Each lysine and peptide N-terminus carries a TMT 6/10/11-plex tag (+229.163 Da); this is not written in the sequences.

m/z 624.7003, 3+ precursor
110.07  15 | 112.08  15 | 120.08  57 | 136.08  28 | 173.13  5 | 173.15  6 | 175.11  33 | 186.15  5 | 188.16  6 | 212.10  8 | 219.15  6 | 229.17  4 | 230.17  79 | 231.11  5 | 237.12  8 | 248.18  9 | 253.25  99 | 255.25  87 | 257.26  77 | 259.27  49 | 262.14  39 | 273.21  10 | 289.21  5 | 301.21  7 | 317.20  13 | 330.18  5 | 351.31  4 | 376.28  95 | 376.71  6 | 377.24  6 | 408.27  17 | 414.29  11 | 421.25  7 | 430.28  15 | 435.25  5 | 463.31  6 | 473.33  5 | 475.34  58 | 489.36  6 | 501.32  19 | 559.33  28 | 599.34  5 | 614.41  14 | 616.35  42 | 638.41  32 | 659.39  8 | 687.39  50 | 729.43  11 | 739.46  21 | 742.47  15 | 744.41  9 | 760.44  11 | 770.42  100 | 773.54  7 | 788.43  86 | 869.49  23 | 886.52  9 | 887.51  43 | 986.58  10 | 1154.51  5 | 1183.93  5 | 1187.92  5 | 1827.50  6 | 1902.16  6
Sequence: SLEGATVVFTYVK
Assignment confidence: 99%
Other candidates: none
Mods: only the fixed ones; Mass error: -1.0 ppm; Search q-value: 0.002; From protein: Glucose and ribitol dehydrogenase (KIW84_064039, A0A9D5A5M3); Residues: 167-179; Taxon: Pisum sativum; Observed mass: 1871.079 Da; Specificity: one end was not made by the enzyme; Residues the ladder does not order: none
Fragment annotation:
110.07  15 unknown | 112.08  15 unknown | 120.08  57 immonium F | 136.08  28 immonium Y | 173.13  5 unknown | 173.15  6 unknown | 175.11  33 unknown | 186.15  5 unknown | 188.16  6 unknown | 212.10  8 unknown | 219.15  6 unknown | 229.17  4 unknown | 230.17  79 intact tag | 231.11  5 unknown | 237.12  8 unknown | 248.18  9 unknown | 253.25  99 unknown | 255.25  87 unknown | 257.26  77 unknown | 259.27  49 unknown | 262.14  39 unknown | 273.21  10 unknown | 289.21  5 a1 | 301.21  7 unknown | 317.20  13 b1 | 330.18  5 unknown | 351.31  4 unknown | 376.28  95 y1 | 376.71  6 unknown | 377.24  6 unknown | 408.27  17 unknown | 414.29  11 unknown | 421.25  7 unknown | 430.28  15 b2 | 435.25  5 y5-NH3(2+) | 463.31  6 unknown | 473.33  5 unknown | 475.34  58 y2 | 489.36  6 unknown | 501.32  19 unknown | 559.33  28 b3 | 599.34  5 unknown | 614.41  14 unknown | 616.35  42 b4 | 638.41  32 y3 | 659.39  8 a5 | 687.39  50 b5 | 729.43  11 unknown | 739.46  21 y4 | 742.47  15 unknown | 744.41  9 unknown | 760.44  11 a6 | 770.42  100 b6-H2O | 773.54  7 unknown | 788.43  86 b6 | 869.49  23 b7-H2O | 886.52  9 y5 | 887.51  43 b7 | 986.58  10 b8 | 1154.51  5 unknown | 1183.93  5 unknown | 1187.92  5 unknown | 1827.50  6 unknown | 1902.16  6 unknown

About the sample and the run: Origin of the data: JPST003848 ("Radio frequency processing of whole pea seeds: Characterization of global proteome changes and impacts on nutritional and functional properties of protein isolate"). Derived from Lathyrus oleraceus subsp. oleraceus. Conditions of this sample: material: seed protein isolate. Proteins were digested with trypsin. Measured on Q Exactive.